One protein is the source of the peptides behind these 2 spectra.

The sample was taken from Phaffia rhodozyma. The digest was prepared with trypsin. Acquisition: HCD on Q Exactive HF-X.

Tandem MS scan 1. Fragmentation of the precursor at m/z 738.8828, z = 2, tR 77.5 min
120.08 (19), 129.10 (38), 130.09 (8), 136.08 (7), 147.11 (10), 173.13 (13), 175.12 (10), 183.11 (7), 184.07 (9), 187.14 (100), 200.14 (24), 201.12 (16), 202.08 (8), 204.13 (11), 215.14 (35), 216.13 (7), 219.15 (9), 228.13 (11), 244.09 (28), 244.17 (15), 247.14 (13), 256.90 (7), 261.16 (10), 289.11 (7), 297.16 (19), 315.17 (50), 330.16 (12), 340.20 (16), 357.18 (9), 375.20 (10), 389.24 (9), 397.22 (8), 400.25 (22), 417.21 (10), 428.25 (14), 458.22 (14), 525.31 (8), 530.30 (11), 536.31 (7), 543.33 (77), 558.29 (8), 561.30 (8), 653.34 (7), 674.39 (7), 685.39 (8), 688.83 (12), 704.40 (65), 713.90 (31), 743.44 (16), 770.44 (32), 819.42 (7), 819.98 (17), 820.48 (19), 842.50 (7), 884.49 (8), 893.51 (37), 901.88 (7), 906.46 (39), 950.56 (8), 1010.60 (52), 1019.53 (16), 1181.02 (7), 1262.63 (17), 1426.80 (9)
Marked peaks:
147.11	y1
389.24	y3
536.31	y4
704.40	y6
819.42	y7
906.46	y8
1019.53	y9
1262.63	y11
215.14	b2
330.16	b3
458.22	b4
129.10	y1-H2O
130.09	y1-NH3
187.14	a2
357.18	IDQ internal
558.29	PAFLE internal
120.08	imm. F
Best hit: TIDQISDPAFLEK, 0.99

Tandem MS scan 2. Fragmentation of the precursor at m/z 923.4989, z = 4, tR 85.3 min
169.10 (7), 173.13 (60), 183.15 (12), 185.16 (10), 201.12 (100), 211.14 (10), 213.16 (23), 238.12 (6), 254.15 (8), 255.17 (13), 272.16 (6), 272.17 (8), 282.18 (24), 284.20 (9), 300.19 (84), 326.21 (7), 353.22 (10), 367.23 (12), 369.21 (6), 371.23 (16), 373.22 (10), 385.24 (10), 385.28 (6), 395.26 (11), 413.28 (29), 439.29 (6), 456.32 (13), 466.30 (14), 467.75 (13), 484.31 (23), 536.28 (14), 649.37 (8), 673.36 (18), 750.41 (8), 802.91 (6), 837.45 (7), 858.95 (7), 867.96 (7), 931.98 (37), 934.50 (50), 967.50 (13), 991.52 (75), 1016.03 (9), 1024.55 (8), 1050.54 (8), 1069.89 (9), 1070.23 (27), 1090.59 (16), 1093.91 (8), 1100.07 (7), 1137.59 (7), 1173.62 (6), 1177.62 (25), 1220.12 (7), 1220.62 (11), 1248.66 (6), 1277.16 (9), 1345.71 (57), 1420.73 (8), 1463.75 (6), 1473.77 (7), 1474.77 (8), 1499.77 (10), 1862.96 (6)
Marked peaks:
272.17	y2
373.22	y3
536.28	y4
649.37	y5
750.41	y6
837.45	y7
934.50	y8
467.75	y8++
991.52	y9
1090.59	y10
1177.62	y11
1248.66	y12
1345.71	y13
673.36	y13++
1473.77	y14
1220.12	y23++
1463.75	y28++
1069.89	y31+++
201.12	b2
300.19	b3
413.28	b4
484.31	b5
282.18	b3-H2O
395.26	b4-H2O
466.30	b5-H2O
173.13	a2
385.28	a4
456.32	a5
169.10	AP internal
183.15	PL-CO internal
185.16	LV-CO internal
211.14	PL internal
213.16	LV internal
254.15	VGP internal
272.16	LAS internal
284.20	VLA internal
353.22	APLA internal
369.21	PLAS internal
1070.23	y31+++ 13C
1220.62	y23++ 13C
1474.77	y14 13C
Best hit: SLVLAPLASSSLITTSHHSTTIQPASVGPSTLYTPR, 0.99

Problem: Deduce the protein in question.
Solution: Ribonuclease H (A0A0F7SJW4).